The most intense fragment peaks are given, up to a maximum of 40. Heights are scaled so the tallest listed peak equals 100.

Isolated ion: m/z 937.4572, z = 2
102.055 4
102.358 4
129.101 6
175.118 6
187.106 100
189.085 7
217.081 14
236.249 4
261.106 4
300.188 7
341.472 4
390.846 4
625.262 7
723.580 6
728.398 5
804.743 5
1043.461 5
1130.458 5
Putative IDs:
- SESEGEEPERFVVVLPA [0.90]
PTMs: none | Elemental formula: C82H128N20O30 | Theoretical neutral mass: 1872.9105 Da | Error: -5.7 ppm | Share of listed intensity explained: 69% | Cleavages seen: 4 of 16 | Species: Streptomyces coelicolor | Neutral mass: 1872.900 Da | Residues whose order the peaks leave open: S1-E2, S3-R10, F11-V14, P16-A17
Marked peaks:
imm E: 102.055
y2: 187.106
a2: 189.085
b2: 217.081
y3: 300.188
b10: 1130.458

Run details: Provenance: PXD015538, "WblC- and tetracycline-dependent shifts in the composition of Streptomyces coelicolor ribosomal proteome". Sample organism: Streptomyces coelicolor A3(2). The protease here was trypsin. Spectra were recorded on Q Exactive using HCD fragmentation.